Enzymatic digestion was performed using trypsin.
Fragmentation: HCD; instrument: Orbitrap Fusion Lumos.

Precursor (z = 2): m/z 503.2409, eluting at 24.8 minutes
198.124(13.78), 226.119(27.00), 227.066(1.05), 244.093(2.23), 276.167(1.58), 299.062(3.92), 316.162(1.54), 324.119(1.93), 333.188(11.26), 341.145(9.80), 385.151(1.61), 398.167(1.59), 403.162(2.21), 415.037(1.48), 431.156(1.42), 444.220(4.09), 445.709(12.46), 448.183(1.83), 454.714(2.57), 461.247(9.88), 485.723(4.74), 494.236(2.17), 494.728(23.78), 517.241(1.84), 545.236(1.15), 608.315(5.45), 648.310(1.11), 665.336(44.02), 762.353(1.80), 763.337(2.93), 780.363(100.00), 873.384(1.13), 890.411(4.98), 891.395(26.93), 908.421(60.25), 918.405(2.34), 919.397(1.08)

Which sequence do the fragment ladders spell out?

The precursor's neutral mass is 1004.467 Da, given m/z 503.2409 and charge 2+.

y-ion ladder, read starting at the C-terminus, from H2O plus a proton (19.018):
y2 276.167: +257.149 = a mass that would fit E + K, or R + T
y3 333.188: +57.021 = G
y4 461.247: +128.059 = Q
y5 608.315: +147.068 = F
y6 665.336: +57.021 = G
y7 780.363: +115.027 = D
y8 908.421: +128.058 = Q
Delta (MH+ - last y): 97.05 = P

b ladder, read from the N-terminal end, beginning with a proton (1.007):
b2 226.119: +225.112 = a mass that would fit P + Q
b3 341.145: +115.026 = D
b4 398.167: +57.022 = G
b5 545.236: +147.069 = F

Together the steps give PQDGFQG(257.149 Da), with each open stretch written as its mass.

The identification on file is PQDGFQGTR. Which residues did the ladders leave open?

257.149 Da is TR, whose residues add up to 257.149.
Peptide mass: 1004.468 Da (calculated).

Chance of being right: 0.99
Peaks accounted for:
m/z 198.124: a2
m/z 226.119: b2
m/z 244.093: int QD
m/z 276.167: y2
m/z 316.162: y3-NH3
m/z 324.119: b3-NH3
m/z 333.188: y3
m/z 341.145: b3
m/z 398.167: b4
m/z 444.220: y4-NH3
m/z 445.709: y8-H2O++
m/z 448.183: int QDGF
m/z 454.714: y8++
m/z 461.247: y4
m/z 494.236: p-H2O++
m/z 494.728: p-NH3++
m/z 517.241: a5
m/z 545.236: b5
m/z 608.315: y5
m/z 648.310: y6-NH3
m/z 665.336: y6
m/z 762.353: y7-H2O
m/z 763.337: y7-NH3
m/z 780.363: y7
m/z 890.411: y8-H2O
m/z 891.395: y8-NH3
m/z 908.421: y8